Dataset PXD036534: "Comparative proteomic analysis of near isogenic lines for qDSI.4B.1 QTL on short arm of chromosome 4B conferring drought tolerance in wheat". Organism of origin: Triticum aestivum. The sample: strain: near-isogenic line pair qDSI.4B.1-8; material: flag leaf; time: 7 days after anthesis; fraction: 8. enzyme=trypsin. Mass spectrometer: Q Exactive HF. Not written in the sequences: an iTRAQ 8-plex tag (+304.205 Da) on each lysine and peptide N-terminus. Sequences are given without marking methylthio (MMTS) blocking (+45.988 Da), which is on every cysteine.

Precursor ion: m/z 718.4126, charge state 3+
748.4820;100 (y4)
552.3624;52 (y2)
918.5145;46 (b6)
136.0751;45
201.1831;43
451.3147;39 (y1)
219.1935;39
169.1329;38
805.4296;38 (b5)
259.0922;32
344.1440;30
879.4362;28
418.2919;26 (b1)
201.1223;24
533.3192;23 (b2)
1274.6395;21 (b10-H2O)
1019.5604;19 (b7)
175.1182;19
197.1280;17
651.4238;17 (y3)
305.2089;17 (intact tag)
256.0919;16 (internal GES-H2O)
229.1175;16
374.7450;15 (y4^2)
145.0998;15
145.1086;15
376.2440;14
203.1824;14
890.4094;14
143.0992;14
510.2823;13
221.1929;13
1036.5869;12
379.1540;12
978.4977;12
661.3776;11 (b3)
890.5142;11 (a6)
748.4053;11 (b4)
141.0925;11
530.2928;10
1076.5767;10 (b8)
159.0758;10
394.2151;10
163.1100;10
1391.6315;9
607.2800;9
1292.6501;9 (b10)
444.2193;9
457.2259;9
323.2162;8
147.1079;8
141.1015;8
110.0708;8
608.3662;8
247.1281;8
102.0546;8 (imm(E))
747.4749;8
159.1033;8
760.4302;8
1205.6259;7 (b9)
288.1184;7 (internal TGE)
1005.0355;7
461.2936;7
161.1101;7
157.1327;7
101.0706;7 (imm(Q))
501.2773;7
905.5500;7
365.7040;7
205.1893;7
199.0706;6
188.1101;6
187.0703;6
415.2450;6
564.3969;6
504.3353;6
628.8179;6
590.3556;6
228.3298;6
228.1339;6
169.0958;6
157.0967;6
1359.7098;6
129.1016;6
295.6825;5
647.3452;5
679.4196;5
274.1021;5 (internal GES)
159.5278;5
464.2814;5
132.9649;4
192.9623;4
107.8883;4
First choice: IDQSGLTGESLPVTK
ID confidence: secure, 99%
Modifications: only the fixed ones | Formula: C80[13C]14H161N23[15N]2O31 | Monoisotopic mass: 2152.2201 Da | Precursor error: -1.9 ppm | Intensity explained: 39% | Backbone bonds with an ion: 14 of 14 | Precursor neutral mass: 2152.216 Da | Order not fixed by the main ion series: none